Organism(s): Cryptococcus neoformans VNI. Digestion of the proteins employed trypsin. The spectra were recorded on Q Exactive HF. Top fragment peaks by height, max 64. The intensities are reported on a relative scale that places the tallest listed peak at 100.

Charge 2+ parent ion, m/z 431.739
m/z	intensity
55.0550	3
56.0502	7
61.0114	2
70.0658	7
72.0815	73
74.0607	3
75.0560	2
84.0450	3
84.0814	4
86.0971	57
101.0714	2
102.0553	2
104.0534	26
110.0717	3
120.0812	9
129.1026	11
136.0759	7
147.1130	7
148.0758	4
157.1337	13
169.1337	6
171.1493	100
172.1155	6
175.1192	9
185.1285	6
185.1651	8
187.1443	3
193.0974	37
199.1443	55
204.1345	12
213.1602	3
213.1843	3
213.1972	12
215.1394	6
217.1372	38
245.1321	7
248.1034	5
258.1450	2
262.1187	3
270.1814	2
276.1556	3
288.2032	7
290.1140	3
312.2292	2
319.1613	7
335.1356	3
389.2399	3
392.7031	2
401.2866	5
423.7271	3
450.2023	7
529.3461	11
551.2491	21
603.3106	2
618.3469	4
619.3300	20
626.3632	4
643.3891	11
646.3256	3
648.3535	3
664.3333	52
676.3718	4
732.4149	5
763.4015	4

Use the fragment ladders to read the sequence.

Since the precursor at m/z 431.739 has charge 2+, its neutral mass is 861.463 Da.

y series read C-terminus first; origin at water plus a proton (19.018):
y1 147.1130: +128.0952 = K
y2 204.1345: +57.0215 = G
y3 319.1613: +115.0268 = D
y4 450.2023: +131.0410 = M
y5 551.2491: +101.0468 = T
y6 664.3333: +113.0842 = L/I
y7 763.4015: +99.0682 = V
Difference between MH+ and the last y ion: 99.07 = V

Here is the b series, read from the N-terminus and starting from a proton (1.007):
b2 199.1443: +198.1370 = tentatively V + V
b3 312.2292: +113.0849 = L/I

The assignment is VVITMDGK, and calculation gives its mass as 861.463 Da. Telling L from I takes more than these masses.

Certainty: 0.99
Marked peaks:
72.0815 V immonium
74.0607 T immonium
84.0814 K-NH3 immonium
86.0971 L/I immonium
104.0534 M immonium
129.1026 y1-H2O
147.1130 y1
171.1493 a2
185.1651 internal VI-CO
187.1443 internal IT-CO
199.1443 b2
204.1345 y2
213.1602 internal VI
215.1394 internal IT
312.2292 b3
319.1613 y3
450.2023 y4
551.2491 y5
646.3256 y6-H2O
664.3333 y6
763.4015 y7